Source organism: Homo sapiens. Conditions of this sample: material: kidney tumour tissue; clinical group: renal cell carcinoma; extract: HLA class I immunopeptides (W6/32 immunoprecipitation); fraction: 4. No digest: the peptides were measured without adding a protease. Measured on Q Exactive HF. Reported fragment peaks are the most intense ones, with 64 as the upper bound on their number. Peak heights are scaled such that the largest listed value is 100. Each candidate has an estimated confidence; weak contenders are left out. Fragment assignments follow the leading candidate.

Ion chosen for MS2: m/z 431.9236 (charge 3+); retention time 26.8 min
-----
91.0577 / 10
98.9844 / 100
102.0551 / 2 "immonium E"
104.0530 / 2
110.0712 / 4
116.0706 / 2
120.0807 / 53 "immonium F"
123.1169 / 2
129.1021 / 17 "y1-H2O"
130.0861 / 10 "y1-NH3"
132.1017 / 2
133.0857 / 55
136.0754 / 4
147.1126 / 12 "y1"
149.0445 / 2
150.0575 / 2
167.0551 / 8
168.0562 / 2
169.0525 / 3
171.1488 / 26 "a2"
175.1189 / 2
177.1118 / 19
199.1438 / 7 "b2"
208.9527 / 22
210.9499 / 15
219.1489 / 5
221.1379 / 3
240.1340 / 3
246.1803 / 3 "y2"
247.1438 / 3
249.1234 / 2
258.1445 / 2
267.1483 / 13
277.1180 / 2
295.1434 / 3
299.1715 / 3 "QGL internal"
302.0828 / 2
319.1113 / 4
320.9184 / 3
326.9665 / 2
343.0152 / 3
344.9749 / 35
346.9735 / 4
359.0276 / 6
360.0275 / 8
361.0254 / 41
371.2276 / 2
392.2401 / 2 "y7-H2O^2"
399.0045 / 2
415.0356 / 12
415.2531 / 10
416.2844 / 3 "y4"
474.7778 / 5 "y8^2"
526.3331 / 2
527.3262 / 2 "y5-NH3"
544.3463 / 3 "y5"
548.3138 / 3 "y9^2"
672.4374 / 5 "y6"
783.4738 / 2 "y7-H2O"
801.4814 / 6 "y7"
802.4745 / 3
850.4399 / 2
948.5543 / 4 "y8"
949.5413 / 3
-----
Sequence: VVFFEKQGLVK [confident, 99%]
Mods: none | Precursor mass error: -0.2 ppm | Intensity explained: 28% | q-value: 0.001 | Protein: SNF-related serine/threonine-protein kinase (SNRK, Q9NRH2) | Position in protein: 145-155 | Order not fixed by the main ion series: G8-L9